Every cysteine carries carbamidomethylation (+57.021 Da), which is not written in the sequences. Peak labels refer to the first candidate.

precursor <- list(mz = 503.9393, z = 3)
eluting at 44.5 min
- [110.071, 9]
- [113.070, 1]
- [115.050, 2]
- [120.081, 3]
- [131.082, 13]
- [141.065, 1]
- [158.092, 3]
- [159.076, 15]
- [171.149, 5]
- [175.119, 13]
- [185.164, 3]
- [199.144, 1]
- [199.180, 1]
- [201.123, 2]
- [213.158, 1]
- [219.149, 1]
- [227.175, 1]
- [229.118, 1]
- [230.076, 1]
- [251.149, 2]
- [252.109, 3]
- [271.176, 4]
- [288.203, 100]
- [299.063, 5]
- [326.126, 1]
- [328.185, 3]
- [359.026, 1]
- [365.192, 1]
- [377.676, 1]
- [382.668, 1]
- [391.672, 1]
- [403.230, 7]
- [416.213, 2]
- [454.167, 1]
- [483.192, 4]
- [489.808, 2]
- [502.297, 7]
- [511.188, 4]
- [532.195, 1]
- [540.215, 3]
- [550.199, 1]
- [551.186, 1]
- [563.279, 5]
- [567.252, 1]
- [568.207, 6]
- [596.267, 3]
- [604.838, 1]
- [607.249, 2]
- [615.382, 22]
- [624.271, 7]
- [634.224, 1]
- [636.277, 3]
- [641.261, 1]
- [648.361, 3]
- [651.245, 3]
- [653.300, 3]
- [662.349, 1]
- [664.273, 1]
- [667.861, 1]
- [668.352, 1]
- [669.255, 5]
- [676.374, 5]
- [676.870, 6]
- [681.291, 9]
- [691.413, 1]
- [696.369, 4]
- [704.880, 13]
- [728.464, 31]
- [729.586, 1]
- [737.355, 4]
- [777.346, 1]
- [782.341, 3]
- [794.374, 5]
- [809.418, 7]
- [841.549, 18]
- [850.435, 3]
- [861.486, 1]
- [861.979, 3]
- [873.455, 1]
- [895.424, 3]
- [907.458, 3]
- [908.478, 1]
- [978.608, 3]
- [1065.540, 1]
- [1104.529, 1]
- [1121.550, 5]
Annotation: y1 +R 175.119 | y2 +L 288.203 | y3 +D 403.230 | y4 +V 502.297 | y5 +L 615.382 | y6 +I 728.464 | y7 +L 841.549 | y8 +H 978.608 | y8++ 489.808 | y12++ 676.374 | y13++ +G 704.880 | b2 +TG 159.076 | b6 532.195 | b7 +H 669.255 | b8 +L 782.341 | b8++ 391.672 | b9 +I 895.424 | b13++ 668.352 | y1-NH3 158.092 | y2-NH3 271.176 | y12-NH3++ 667.861 | y13-NH3++ 696.369 | b2-H2O 141.065 | b7-H2O 651.245 | b7-H2O++ 326.126 | b8-H2O++ 382.668 | a2 131.082 | a7 641.261 | internal-GG 115.050 | internal-LV-CO 185.164 | internal-LI-CO 199.180 | internal-DL-CO 201.123 | internal-LV 213.158 | internal-LI 227.175 | internal-DL 229.118 | internal-DN 230.076 | internal-HL 251.149 | internal-NH 252.109 | internal-LVD 328.185 | internal-NHL 365.192 | internal-SDNH 454.167 | imm H 110.071 | y12++ 13C 676.870
Ranking: {"TGGSDNHLILVDLR": "high"}
Calculated mass: 1508.7947 Da
Mass error: +0.9 ppm
Matched intensity: 72%
Bond coverage: 10 of 13

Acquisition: The sample analysed here came from Homo sapiens. Fragmentation | HCD.